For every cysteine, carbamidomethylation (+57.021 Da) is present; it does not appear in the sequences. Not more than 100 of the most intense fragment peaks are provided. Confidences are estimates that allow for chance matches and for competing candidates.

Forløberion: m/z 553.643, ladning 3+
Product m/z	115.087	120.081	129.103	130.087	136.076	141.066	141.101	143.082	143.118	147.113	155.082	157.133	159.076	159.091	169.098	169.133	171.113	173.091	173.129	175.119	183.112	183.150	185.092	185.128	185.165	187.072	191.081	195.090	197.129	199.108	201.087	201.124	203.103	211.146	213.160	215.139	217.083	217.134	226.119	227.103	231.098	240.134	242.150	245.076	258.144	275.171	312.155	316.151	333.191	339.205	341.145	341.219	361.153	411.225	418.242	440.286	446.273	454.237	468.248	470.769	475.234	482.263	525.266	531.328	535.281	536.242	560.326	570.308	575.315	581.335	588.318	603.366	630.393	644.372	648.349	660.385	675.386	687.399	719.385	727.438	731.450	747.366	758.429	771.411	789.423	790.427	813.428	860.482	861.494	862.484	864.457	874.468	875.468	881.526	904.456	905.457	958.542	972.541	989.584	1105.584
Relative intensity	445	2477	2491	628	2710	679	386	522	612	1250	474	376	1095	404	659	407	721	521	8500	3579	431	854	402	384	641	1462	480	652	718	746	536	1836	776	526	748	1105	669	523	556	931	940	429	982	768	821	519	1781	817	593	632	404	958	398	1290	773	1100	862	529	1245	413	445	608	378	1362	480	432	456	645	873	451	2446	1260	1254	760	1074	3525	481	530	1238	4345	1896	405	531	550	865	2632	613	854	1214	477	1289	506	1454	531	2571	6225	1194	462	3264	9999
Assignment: KVCSIVGSTPLQEIK [strong]
Formula: C72H127N19O23S | Explained intensity: 13% | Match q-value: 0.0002 | Observed mass: 1657.907 Da
Fragment annotation: {"y6": 727.438, "y1-H2O": 129.103, "b5": 588.318, "y5": 630.393, "y1": 147.113, "b5-H2O": 570.308, "y1-NH3": 130.087, "b8-H2O": 813.428, "b6": 687.399, "b2-NH3": 211.146, "y9": 972.541, "a5": 560.326, "b4": 475.234}

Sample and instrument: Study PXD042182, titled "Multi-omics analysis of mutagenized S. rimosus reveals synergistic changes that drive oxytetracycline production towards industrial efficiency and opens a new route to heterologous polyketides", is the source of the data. The sample originates from Streptomyces rimosus subsp. rimosus. Protein cleavage by trypsin. The mass spectrometer was Q Exactive HF. Fragments with a clear isotope pattern were recalculated as singly charged ions.